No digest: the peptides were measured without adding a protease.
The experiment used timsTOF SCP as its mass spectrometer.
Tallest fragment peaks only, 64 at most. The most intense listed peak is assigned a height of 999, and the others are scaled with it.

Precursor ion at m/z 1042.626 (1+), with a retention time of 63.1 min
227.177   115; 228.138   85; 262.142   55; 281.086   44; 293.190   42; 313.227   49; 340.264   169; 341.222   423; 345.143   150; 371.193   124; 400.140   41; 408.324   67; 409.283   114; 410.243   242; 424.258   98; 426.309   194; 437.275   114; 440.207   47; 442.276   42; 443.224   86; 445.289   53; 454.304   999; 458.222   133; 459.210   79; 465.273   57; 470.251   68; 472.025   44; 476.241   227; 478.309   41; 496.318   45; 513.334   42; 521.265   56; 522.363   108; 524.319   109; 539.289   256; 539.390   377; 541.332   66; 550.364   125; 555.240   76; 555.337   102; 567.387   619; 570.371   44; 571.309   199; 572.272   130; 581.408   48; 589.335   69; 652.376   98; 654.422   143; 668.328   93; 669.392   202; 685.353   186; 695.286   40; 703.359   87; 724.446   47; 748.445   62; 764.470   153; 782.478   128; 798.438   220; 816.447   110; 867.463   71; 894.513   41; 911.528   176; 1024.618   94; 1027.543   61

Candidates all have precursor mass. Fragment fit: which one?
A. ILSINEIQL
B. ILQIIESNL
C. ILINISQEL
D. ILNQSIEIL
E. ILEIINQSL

ILINISQEL, candidate C. The b and y ions that match come to 4 for A, 4 for B, 11 for C, 6 for D and 3 for E.

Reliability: firm
Fragment annotation: 227.177 b(2); 228.138 internal IN; 340.264 b(3); 341.222 internal LIN; 345.143 internal SQE; 371.193 y(3)-H2O; 426.309 a(4); 437.275 b(4)-NH3; 443.224 internal NISQ; 454.304 b(4); 458.222 y(4)-H2O; 459.210 y(4)-NH3; 476.241 y(4); 539.390 a(5); 550.364 b(5)-NH3; 567.387 b(5); 571.309 y(5)-H2O; 589.335 y(5); 654.422 b(6); 685.353 y(6)-H2O; 703.359 y(6); 764.470 b(7)-H2O; 782.478 b(7); 798.438 y(7)-H2O; 816.447 y(7); 894.513 b(8)-NH3; 911.528 b(8); 1024.618 precursor-H2O